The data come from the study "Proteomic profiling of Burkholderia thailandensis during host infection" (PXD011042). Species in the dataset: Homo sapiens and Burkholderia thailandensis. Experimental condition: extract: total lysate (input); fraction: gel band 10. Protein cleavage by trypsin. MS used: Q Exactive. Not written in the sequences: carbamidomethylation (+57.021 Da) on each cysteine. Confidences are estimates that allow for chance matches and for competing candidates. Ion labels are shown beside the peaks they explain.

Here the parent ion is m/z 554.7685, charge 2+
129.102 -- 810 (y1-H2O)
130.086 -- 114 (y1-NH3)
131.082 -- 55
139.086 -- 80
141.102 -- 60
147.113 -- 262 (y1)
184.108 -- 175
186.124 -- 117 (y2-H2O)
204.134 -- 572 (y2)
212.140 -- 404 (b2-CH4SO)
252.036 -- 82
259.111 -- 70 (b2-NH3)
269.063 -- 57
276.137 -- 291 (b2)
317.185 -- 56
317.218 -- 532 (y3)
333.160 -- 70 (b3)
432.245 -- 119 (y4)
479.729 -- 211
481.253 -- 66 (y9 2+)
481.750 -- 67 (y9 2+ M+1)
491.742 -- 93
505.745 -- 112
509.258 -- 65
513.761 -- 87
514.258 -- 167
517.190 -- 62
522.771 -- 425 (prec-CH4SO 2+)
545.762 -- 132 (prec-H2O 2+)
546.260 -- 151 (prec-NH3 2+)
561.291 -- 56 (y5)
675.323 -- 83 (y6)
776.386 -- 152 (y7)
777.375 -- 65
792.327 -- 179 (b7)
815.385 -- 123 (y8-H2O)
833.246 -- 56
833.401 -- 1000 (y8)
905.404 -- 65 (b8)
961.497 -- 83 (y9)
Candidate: M(ox)KGTNEDLGK
Match confidence: confident
Next best: none found
Precursor mass error: -0.5 ppm | Share of listed intensity explained: 80% | Backbone bonds with an ion: 9 of 9 | Species: Burkholderia thailandensis | Observed mass: 1107.522 Da | Residues the ladder does not order: none